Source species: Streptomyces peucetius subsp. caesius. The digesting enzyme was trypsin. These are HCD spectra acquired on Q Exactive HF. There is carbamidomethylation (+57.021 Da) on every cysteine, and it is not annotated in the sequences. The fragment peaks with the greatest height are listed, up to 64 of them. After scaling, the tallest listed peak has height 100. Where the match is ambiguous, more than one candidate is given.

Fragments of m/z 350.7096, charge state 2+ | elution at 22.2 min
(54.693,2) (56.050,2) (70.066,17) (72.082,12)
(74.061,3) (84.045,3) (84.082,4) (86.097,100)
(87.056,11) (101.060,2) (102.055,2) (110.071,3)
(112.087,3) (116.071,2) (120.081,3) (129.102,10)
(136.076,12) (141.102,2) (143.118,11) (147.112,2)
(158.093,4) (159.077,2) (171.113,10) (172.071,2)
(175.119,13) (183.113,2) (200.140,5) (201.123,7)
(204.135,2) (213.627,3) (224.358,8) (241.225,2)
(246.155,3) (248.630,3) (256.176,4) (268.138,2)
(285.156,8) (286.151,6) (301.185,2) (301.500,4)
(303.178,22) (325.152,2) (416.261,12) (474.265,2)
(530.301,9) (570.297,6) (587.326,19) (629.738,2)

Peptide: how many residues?
Length: 7 residues.

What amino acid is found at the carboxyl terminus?
That is arginine (R).

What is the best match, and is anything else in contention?
LGNLGAR
Estimated confidence: confident

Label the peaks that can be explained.
175.119 [y1]; 246.155 [y2]; 303.178 [y3]; 416.261 [y4]; 530.301 [y5]; 587.326 [y6]; 171.113 [b2]; 285.156 [b3]; 158.093 [y1-NH3]; 286.151 [y3-NH3]; 570.297 [y6-NH3]; 143.118 [a2]; 172.071 [internal GN]; 86.097 [Imm-L/I]; 87.056 [Imm-N]; 112.087 [Imm-R-NH3]

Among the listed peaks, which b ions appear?
b2 and b3.